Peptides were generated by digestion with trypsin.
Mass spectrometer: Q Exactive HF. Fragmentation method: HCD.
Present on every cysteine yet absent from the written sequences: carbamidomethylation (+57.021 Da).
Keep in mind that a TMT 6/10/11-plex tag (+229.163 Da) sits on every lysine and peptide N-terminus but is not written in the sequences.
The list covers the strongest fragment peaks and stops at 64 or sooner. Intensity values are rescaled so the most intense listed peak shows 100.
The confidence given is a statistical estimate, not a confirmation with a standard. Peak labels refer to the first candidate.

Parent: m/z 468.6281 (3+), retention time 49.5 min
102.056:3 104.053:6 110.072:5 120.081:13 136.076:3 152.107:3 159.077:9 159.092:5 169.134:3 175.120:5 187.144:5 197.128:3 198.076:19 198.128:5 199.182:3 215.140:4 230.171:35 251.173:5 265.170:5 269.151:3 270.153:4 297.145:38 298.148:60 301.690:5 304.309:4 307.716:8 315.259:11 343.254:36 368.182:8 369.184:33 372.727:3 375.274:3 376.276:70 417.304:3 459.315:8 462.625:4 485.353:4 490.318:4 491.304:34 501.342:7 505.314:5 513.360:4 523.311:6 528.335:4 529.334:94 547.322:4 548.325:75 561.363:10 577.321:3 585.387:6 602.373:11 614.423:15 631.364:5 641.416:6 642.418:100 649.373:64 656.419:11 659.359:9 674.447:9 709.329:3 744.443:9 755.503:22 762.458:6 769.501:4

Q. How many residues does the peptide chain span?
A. 8 amino acid residues.

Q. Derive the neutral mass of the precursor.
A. With 1.00728 as the proton mass, (m/z − 1.00728) × 3 = 1402.862 Da.

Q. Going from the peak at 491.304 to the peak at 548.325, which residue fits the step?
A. Between the peaks lies a gap of 57.021, matching glycine (G), for which the residue mass is 57.021.

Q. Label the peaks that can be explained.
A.
m/z 376.276: y1+
m/z 491.304: y2+
m/z 548.325: y3+
m/z 649.373: y4+
m/z 762.458: y5+
m/z 343.254: b1+
m/z 529.334: b2+
m/z 642.418: b3+
m/z 755.503: b4+
m/z 631.364: y4-H2O+
m/z 744.443: y5-H2O+
m/z 372.727: y5-H2O++
m/z 315.259: a1+
m/z 501.342: a2+
m/z 614.423: a3+
m/z 462.625: precursor-H2O+++
m/z 159.077: int TG
m/z 187.144: int LT-CO
m/z 197.128: int LT-H2O
m/z 215.140: int LT
m/z 159.092: immonium W
m/z 230.171: tag ion

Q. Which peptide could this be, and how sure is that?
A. IWILTGDK (prob. 99%)

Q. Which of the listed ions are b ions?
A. b1, b2, b3 and b4.

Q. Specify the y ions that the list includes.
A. y1, y2, y3, y4 and y5.